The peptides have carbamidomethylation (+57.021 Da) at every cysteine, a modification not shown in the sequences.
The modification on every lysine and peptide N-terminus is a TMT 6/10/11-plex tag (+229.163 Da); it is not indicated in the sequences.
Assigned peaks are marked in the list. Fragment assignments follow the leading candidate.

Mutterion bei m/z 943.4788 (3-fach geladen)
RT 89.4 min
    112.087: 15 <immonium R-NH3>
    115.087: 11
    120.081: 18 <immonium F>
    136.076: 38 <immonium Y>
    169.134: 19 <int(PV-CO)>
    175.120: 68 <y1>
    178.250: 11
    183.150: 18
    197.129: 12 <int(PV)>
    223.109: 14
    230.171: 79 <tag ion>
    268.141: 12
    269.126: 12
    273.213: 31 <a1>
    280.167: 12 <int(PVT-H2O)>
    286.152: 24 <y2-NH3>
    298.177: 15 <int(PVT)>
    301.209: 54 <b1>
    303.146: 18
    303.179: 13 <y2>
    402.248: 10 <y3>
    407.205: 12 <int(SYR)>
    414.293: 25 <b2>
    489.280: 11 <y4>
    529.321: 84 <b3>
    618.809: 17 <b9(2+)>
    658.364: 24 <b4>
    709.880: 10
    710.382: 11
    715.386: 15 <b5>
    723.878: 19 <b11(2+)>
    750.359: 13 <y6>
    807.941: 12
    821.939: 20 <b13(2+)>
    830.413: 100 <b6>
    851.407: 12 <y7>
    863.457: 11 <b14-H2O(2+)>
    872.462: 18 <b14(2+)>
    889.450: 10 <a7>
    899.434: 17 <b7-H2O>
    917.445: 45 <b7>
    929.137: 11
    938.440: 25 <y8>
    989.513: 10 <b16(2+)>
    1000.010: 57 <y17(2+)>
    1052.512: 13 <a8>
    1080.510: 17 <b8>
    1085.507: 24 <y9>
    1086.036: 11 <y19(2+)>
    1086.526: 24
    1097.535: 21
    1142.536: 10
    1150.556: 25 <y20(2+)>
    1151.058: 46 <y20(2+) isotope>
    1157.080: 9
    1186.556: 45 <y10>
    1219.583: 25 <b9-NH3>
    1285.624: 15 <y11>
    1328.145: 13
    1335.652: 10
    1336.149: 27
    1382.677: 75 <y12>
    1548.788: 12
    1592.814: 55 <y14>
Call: ALDEGDSYRPLPVTFSTTCSVQR
P(correct): 99%
Molecular formula: C119[13C]4H195N32[15N]O41S | Calculated monoisotopic mass: 2827.4013 Da | Cleavages seen: 20 of 22 | From protein: Uncharacterized protein (Dhaf_4204, B8FTW9) | Species: Desulfitobacterium hafniense | Order not shown by the fragments: P10-L11, T18-C19

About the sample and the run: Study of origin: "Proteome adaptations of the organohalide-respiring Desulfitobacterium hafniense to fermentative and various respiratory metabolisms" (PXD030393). Sample species: Desulfitobacterium hafniense DCB-2. Sample conditions: strain: DCB-2; material: cells; extract: OFF-Gel peptide fraction; fraction: 02. Protease for the digest: trypsin. Instrument: Orbitrap Fusion Lumos, HCD.